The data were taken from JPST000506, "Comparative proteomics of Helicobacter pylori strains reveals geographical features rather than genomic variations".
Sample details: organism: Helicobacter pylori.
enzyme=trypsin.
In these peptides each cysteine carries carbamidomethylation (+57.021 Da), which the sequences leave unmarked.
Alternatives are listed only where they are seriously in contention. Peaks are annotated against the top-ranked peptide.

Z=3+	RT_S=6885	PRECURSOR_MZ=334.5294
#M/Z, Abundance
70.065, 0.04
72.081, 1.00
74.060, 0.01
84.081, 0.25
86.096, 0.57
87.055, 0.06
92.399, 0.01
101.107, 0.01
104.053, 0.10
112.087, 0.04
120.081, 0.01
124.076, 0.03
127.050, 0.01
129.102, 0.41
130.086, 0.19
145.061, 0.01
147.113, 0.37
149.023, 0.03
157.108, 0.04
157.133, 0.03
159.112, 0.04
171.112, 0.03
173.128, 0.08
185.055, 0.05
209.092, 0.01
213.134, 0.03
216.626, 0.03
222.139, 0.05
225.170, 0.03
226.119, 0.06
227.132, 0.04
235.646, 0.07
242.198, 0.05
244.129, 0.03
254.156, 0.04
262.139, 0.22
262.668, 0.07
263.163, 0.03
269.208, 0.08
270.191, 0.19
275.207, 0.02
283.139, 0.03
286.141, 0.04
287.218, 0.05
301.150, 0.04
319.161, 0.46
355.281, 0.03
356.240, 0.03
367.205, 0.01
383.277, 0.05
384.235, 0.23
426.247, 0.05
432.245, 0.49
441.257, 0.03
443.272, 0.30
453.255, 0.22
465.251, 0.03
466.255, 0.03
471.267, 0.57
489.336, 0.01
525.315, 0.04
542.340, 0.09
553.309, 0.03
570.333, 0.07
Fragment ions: 147.113 y1 +K, 74.060 y1++, 262.139 y2 +D, 319.161 y3 +G, 432.245 y4 +L, 216.626 y4++, 270.191 b2 +RL, 384.235 b3 +N, 471.267 b4 +S, 570.333 b5 +V, 129.102 y1-H2O, 130.086 y1-NH3, 244.129 y2-H2O, 301.150 y3-H2O, 367.205 b3-NH3, 453.255 b4-H2O, 227.132 b4-H2O++, 553.309 b5-NH3, 242.198 a2, 356.240 a3, 443.272 a4, 542.340 a5, 171.112 internal LG, 286.141 internal LGD, 72.081 V immonium, 84.081 K-NH3 immonium, 86.096 L/I immonium, 87.055 N immonium, 101.107 K immonium, 112.087 R-NH3 immonium
Rank 1: RLNSVLGDK (99%)
Monoisotopic mass: 1000.5665 Da
Precursor error: -0.2 ppm
Backbone bonds with an ion: 7 of 8
Species: Helicobacter pylori
Measured neutral mass: 1000.566 Da
Order not fixed by the main ion series: R1-L2